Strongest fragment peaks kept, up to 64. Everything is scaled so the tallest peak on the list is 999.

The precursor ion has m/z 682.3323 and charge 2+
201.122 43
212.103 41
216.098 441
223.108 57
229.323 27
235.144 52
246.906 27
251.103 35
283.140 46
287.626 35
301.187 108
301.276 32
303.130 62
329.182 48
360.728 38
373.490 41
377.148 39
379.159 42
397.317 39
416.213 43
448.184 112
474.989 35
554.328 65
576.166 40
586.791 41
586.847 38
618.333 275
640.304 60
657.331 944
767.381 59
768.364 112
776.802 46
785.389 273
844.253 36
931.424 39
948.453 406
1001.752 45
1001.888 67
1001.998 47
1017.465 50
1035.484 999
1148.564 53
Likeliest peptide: SGAISYQPNAAER
Reliability: 90%
Alternatives: none in contention
Modifications: none
Elemental formula: C57H90N18O21
Precursor mass error: -2.0 ppm
Share of listed intensity explained: 76%
Bond coverage: 5 of 12
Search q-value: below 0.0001
From protein: Peptide ABC transporter, periplasmic peptide-binding protein, putative (CT1420, Q8KCJ8)
Location: 88-100
Protein's organism: Chlorobaculum tepidum
Order taken from the database: S1-A3, P8-R13
Peak annotations:
201.12  IS internal
212.10  PN internal
216.10  b3
223.11  SY-CO internal
251.10  SY internal
283.14  PNA internal
301.19  a4
329.18  b4
379.16  SYQ internal
416.21  b5
640.30  y6-NH3
657.33  y6
767.38  y7-H2O
768.36  y7-NH3
785.39  y7
931.42  y8-NH3
948.45  y8
1017.47  y9-H2O
1035.48  y9
1148.56  y10

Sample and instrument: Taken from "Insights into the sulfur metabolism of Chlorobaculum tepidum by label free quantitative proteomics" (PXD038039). The analysed material came from Chlorobaculum tepidum TLS. Lysis in S-TRAP buffer, TCEP/IAA, S-TRAP digestion, C18 desalting; nanoLC (C18, 45 min gradient for globules, 180 min for cells) on Orbitrap Fusion Lumos, DDA, HCD. Sample details: material: whole cell lysate; time: 40 hours post incubation. The peptides come from proteins digested with trypsin. Peptides were fragmented with HCD.